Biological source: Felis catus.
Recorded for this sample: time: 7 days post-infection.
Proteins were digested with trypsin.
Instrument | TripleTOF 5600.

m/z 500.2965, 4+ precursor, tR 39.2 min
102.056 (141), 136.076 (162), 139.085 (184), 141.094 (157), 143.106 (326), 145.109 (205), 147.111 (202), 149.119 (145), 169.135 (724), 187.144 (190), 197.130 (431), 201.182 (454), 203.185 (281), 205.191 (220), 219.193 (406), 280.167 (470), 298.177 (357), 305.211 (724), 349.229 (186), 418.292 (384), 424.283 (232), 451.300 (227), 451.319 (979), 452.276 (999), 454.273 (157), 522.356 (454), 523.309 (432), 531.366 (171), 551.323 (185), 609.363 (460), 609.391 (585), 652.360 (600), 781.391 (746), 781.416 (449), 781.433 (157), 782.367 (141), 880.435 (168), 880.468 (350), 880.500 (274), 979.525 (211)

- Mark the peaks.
    451.319 y1
  522.356 y2
  609.391 y3
  452.276 b1
  523.309 b2
  652.360 b3
  781.416 b4
  880.468 b5
  979.525 b6
  424.283 a1
  280.167 int(PVT-18)
  298.177 int(PVT)
  102.056 imm. E
  305.211 whole tag

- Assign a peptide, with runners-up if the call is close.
  1) (itraq8)-FAEEVVPVTISAK(itraq8) [firm]

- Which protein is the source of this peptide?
  Acetyl-CoA acetyltransferase, mitochondrial (ACAT1, A0ABI7XE45), residues 231 to 243.

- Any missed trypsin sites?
  No, none.

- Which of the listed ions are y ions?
  y1, y2 and y3.

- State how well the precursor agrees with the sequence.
  Theoretical m/z = 500.2987, thus error = -4.5 ppm.